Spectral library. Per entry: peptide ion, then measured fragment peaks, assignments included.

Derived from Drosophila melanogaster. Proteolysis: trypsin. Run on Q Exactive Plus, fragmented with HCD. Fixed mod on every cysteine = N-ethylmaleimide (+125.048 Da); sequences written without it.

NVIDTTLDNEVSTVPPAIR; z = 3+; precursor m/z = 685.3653
159.092[3];169.097[5] internal PA;175.119[4] y1;185.128[3] internal AI;186.124[32] a2;214.119[24] b2;
244.093[3] internal NE;270.145[3];277.177[13] y5^2;327.203[7] b3;342.148[3];355.070[3];
359.029[4];429.089[5];442.230[3] b4;456.294[6] y4;536.318[3] y5-17;553.346[100] y5;
558.264[3];600.298[4];652.414[10] y6;701.346[6];739.400[3] b7-18;746.369[4];
753.462[11] y7;804.473[6];840.410[5];840.493[36] y8;845.436[4];872.438[3] b8;
887.426[9];902.410[5];939.562[7] y9;953.493[5];1000.511[3];1001.485[3];
1029.557[3];1052.564[3];1098.497[3] b10-17;1115.522[13] b10
Conf.: 99%

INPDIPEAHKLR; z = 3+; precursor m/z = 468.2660
110.072[9] imm H;126.092[14];129.103[16];130.087[8];136.076[11];137.117[8];
141.102[8];147.113[14];171.113[10];175.119[14] y1;183.113[30];185.092[11] internal PD-28;
187.144[21];200.140[14] a2;211.108[26] b2-17;212.103[14] internal NP;213.087[96] internal PD;228.135[47] b2;
312.701[11] y5^2;326.171[32] internal PDI;392.556[81] y10^3;405.216[10];416.298[8] y3;419.220[16];
425.749[72] y7^2;438.225[8];439.232[15];460.238[62];482.291[53] y8^2;539.805[14] y9^2;
562.324[10];580.309[21];588.331[84] y10^2;624.395[11] y5;633.358[16];704.395[10];
722.322[12];753.436[8] y6;766.389[23];850.490[100] y7
Conf.: 99%